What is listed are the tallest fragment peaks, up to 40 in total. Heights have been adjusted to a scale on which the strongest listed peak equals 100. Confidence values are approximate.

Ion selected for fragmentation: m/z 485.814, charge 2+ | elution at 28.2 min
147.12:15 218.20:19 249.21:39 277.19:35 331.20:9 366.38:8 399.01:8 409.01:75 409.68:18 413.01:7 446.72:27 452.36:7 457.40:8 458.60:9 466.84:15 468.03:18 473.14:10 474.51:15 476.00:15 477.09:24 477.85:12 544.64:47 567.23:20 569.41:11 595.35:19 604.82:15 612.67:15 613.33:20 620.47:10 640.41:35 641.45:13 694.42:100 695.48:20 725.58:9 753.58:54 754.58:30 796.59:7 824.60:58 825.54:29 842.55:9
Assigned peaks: 824.60 = b7; 753.58 = b6; 640.41 = b5; 754.58 = b6 isotope; 825.54 = b7 isotope; 477.09 = precursor-H2O++; 218.20 = y2; 147.12 = y1; 641.45 = b5 isotope; 569.41 = b4; 331.20 = y3; 366.38 = b3-NH3; 413.01 = b7++
First choice: RLLWALAK
ID confidence: highly likely
Modifications: none | Monoisotopic mass: 969.6124 Da | Intensity explained: 34% | Observed mass: 969.613 Da | Residues the ladder does not order: R1-W4

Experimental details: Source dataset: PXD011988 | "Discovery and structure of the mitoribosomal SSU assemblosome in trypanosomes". The sample under study is from Trypanosoma brucei brucei TREU927. Conditions of this sample: strain: TREU927; material: affinity-purified mitoribosomal small subunit assembly intermediate. Digestion of the proteins employed trypsin. Spectra were acquired on LTQ Orbitrap Elite. Fragment masses are of low resolution, good to about 0.5 m/z.